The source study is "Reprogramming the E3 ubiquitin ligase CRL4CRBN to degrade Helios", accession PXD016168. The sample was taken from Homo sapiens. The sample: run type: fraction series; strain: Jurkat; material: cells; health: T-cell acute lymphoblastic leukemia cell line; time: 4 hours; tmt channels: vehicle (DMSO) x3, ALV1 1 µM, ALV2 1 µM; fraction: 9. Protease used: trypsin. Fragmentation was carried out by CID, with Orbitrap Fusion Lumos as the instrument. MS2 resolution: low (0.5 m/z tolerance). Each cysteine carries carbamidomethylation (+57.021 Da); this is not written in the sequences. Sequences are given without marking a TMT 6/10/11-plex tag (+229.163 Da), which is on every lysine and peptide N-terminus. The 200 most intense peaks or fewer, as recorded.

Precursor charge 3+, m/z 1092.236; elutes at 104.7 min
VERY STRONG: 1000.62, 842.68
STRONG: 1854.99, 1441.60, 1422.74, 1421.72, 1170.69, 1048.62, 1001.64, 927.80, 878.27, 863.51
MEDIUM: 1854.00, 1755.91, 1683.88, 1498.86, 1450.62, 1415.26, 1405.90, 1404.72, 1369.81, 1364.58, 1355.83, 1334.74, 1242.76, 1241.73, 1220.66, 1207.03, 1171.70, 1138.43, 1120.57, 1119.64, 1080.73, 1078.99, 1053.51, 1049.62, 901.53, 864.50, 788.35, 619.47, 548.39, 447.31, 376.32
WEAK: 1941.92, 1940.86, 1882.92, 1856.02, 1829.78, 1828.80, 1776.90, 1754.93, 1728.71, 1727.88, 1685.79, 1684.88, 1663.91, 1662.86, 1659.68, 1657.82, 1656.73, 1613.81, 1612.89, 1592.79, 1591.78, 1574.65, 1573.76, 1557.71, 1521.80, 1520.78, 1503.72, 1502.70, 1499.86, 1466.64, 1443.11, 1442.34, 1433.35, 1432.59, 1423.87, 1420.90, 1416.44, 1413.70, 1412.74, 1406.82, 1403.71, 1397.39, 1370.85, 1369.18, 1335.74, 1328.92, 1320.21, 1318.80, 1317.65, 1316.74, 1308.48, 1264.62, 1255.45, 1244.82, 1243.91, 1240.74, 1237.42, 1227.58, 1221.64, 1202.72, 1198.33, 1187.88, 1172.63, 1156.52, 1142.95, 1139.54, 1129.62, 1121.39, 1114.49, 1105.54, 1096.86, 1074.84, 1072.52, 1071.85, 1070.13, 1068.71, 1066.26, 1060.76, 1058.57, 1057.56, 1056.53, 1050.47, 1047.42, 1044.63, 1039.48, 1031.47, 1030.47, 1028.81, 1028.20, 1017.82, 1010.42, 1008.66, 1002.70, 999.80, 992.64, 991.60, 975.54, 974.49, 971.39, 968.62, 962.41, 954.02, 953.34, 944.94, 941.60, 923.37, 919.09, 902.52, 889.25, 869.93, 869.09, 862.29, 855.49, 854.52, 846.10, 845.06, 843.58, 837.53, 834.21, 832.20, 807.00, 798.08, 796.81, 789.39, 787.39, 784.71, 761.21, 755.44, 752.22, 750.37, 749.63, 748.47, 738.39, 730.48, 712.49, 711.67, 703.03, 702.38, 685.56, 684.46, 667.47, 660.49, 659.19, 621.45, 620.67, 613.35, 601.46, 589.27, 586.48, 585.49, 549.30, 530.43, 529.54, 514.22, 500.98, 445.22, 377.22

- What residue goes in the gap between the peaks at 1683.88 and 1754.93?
  Measured gap 71.05 versus residue mass 71.04: a match to alanine (A).

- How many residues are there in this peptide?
  29 residues long.

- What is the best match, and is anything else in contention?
  NTGSAQLVGLAQENAAVSNTAGQDEATAK
Assignment confidence: almost certain

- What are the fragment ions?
  376.32 -> y1; 377.22 -> y1 isotope; 445.22 -> b2; 447.31 -> y2; 548.39 -> y3; 549.30 -> y3 isotope; 589.27 -> b4; 619.47 -> y4; 620.67 -> y4 isotope; 711.67 -> y12 2+; 730.48 -> y5-H2O; 748.47 -> y5; 749.63 -> y5 isotope; 788.35 -> b6; 789.39 -> b6 isotope; 842.68 -> b15 2+; 863.51 -> y6; 864.50 -> y6 isotope; 878.27 -> b16 2+; 901.53 -> b7; 902.52 -> b7 isotope; 927.80 -> b17 2+; 991.60 -> y7; 992.64 -> y7 isotope; 1000.62 -> b8; 1001.64 -> b8 isotope; 1048.62 -> y8; 1049.62 -> y8 isotope; 1053.51 -> y19 2+; 1057.56 -> b9; 1058.57 -> b9 isotope; 1078.99 -> b20 2+; 1119.64 -> y9; 1120.57 -> y9 isotope; 1138.43 -> y21 2+; 1170.69 -> b10; 1171.70 -> b10 isotope; 1207.03 -> b23 2+; 1220.66 -> y10; 1221.64 -> y10 isotope; 1241.73 -> b11; 1242.76 -> b11 isotope; 1316.74 -> y11-H2O; 1334.74 -> y11; 1335.74 -> y11 isotope; 1364.58 -> b26 2+; 1369.81 -> b12; 1370.85 -> b12 isotope; 1403.71 -> y12-H2O; 1404.72 -> y12-NH3; 1405.90 -> b27-H2O 2+; 1421.72 -> y12; 1422.74 -> y12 isotope; 1450.62 -> b28 2+; 1498.86 -> b13; 1499.86 -> b13 isotope; 1520.78 -> y13; 1521.80 -> y13 isotope; 1591.78 -> y14; 1612.89 -> b14; 1662.86 -> y15; 1663.91 -> y15 isotope; 1683.88 -> b15; 1684.88 -> b15 isotope; 1754.93 -> b16; 1755.91 -> b16 isotope; 1776.90 -> y16; 1854.00 -> b17; 1854.99 -> b17 isotope

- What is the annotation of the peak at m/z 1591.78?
  The signal at m/z 1591.78 is annotated y14: the last 14 residues (AVSNTAGQDEATAK), charge 1+.

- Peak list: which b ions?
  b2, b4, b6, b7, b8, b9, b10, b11, b12, b13, b14, b15, b16, b17, b20, b23, b26 and b28.